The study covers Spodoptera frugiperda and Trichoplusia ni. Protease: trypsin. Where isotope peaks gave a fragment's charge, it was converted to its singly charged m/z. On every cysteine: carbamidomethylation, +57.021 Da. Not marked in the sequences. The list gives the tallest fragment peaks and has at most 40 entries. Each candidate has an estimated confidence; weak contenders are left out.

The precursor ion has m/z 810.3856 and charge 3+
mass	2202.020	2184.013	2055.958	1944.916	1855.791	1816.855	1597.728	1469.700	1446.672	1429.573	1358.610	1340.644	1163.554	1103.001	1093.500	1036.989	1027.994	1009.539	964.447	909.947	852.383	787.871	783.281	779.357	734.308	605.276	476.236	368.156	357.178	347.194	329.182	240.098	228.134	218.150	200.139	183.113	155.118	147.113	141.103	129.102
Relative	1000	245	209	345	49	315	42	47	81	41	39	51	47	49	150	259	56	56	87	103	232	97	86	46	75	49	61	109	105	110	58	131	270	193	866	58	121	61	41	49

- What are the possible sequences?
  NIEQQLEQARDQLEEEEEAK
Confidence in the match: 99%

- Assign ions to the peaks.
  y18+ 2202.020
a2+ 200.139
y16+ 1944.916
y15+ 1816.855
b2+ 228.134
y17++ 1036.989
y18-H2O+ 2184.013
y14++ 852.383
y17-NH3+ 2055.958
y2+ 218.150
y3+ 347.194
b3+ 357.178
y13++ 787.871
y16-NH3++ 964.447
y12+ 1446.672
y4+ 476.236
y1+ 147.113
a3+ 329.182
y17-H2O++ 1027.994
y1-H2O+ 129.102
y5+ 605.276
y13-NH3++ 779.357
y11-NH3+ 1358.610